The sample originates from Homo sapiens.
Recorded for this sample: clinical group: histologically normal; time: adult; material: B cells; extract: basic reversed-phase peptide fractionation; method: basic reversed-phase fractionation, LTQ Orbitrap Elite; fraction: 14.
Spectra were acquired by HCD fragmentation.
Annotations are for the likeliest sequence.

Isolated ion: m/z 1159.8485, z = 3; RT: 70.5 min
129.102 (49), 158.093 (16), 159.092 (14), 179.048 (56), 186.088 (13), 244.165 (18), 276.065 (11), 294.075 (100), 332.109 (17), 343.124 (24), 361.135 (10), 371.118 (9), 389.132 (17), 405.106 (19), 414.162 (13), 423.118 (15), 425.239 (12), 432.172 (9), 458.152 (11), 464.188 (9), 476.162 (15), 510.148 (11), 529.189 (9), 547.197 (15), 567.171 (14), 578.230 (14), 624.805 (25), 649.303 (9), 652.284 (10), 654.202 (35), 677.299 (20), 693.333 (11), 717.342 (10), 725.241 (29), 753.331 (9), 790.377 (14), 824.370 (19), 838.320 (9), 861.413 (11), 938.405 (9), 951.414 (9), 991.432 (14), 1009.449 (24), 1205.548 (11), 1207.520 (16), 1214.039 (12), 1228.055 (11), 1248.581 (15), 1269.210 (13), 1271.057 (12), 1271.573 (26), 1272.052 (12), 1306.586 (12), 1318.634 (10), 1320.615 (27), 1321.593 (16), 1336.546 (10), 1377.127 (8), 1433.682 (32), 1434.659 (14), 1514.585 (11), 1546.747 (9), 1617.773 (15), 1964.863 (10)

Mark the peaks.
179.048  y1
294.075  y2
423.118  y3
510.148  y4
567.171  y5
654.202  y6
725.241  y7
838.320  y8
186.088  b2
938.405  b9
1009.449  b10
1318.634  b13
1433.682  b14
717.342  b14++
1546.747  b15
1214.039  b22++
1271.057  b23++
1320.615  b24++
1377.127  b25++
276.065  y2-H2O
405.106  y3-H2O
991.432  b10-H2O
1205.548  b22-NH3++
158.093  a2
332.109  int SED
361.135  int SGSE
389.132  int GSED
425.239  int PVLD
464.188  int PHND
578.230  int PHNDN
652.284  int PTVC(cam)GH
677.299  int PHNDNV
159.092  W immonium

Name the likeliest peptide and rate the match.
NAPTVC(cam)GHTAPVLDIAWC(cam)PHNDNVIASGSEDC(cam)
Chance of being right: 0.99
Close rivals: none

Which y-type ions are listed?
y1, y2, y3, y4, y5, y6, y7 and y8.

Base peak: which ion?
m/z: 294.075 | Ion: y2 | Description: the last 2 residues (DC), charge 1+

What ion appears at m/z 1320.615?
mz=1320.615; ion=b24++; description=the first 24 residues (NAPTVCGHTAPVLDIAWCPHNDNV), charge 2+

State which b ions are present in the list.
b2, b9, b10, b13, b14, b15, b22, b23, b24 and b25.